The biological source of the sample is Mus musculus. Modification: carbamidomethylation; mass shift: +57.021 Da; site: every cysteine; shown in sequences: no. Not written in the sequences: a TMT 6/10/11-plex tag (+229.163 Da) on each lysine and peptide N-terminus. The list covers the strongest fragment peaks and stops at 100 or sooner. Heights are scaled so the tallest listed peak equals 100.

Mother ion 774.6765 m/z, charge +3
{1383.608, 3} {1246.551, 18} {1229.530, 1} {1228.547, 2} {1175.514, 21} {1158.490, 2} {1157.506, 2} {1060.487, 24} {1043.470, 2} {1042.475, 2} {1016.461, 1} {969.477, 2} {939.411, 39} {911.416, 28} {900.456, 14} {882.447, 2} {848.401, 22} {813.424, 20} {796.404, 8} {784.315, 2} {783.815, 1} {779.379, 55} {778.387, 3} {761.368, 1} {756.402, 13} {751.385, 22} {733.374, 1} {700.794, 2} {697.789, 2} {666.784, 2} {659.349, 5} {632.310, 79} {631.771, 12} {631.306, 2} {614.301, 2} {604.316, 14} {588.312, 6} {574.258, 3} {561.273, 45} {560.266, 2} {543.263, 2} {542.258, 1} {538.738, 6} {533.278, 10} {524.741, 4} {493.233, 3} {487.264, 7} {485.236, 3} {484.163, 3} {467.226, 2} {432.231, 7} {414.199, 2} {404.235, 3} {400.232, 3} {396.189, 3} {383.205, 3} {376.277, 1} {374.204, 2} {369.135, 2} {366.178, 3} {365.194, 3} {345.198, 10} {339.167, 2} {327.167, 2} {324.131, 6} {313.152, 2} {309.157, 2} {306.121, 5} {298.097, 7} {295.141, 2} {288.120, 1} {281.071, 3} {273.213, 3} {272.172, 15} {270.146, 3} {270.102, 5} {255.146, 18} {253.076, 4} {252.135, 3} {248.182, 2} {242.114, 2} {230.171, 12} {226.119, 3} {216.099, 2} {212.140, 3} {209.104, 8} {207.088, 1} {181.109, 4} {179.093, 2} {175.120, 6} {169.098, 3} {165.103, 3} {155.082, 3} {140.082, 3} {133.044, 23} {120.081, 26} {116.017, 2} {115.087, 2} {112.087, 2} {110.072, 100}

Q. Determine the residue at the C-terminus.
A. Arginine [R].

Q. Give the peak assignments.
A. 110.072 -> imm(H), 112.087 -> imm(R-NH3), 120.081 -> imm(F), 133.044 -> imm(C(cam)), 155.082 -> int GP, 169.098 -> int PA, 175.120 -> y_1, 181.109 -> int HA-CO, 209.104 -> int HA, 216.099 -> int SQ, 226.119 -> int QP, 230.171 -> intact tag, 242.114 -> int SGP, 252.135 -> int PAT-H2O, 255.146 -> y_2-NH3, 270.102 -> int CH-CO, 270.146 -> int PAT, 272.172 -> y_2, 288.120 -> int SEA, 295.141 -> int SQP-H2O, 298.097 -> int CH, 313.152 -> int SQP, 324.131 -> int HAN(deam), 327.167 -> int GPAT, 345.198 -> b_1, 369.135 -> int CHA, 383.205 -> y_3-NH3, 400.232 -> y_3, 404.235 -> a_2, 414.199 -> int TSQP, 432.231 -> b_2, 484.163 -> int CHAN(deam), 485.236 -> int PATSQ, 487.264 -> y_4, 533.278 -> a_3, 538.738 -> b_7²⁺, 543.263 -> b_3-H2O, 561.273 -> b_3, 574.258 -> b_8²⁺, 588.312 -> y_5, 604.316 -> a_4, 614.301 -> b_4-H2O, 631.771 -> b_9²⁺, 632.310 -> b_4, 659.349 -> y_6, 751.385 -> a_5, 756.402 -> y_7, 761.368 -> b_5-H2O, 779.379 -> b_5, 783.815 -> b_12²⁺, 784.315 -> b_12²⁺ M+1, 796.404 -> y_8-NH3, 813.424 -> y_8, 882.447 -> y_9-H2O, 900.456 -> y_9, 911.416 -> a_6, 939.411 -> b_6, 1042.475 -> y_10-H2O, 1043.470 -> y_10-NH3, 1060.487 -> y_10, 1157.506 -> y_11-H2O, 1158.490 -> y_11-NH3, 1175.514 -> y_11, 1228.547 -> y_12-H2O, 1229.530 -> y_12-NH3, 1246.551 -> y_12, 1383.608 -> y_13

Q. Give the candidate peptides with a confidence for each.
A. DSEAFCHAN(deam)CSGPATSQPR
Confidence: firm
Close rivals: none close

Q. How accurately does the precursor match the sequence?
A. Theoretical m/z = 774.6741, thus error = +3.1 ppm.

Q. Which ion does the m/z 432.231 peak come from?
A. Ion: b_2. m/z: 432.231. Corresponds to the first 2 residues (DS), charge 1+.

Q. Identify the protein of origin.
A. Endoplasmic reticulum protein SC65 (P3h4, Q8K2B0), residues 71 to 89.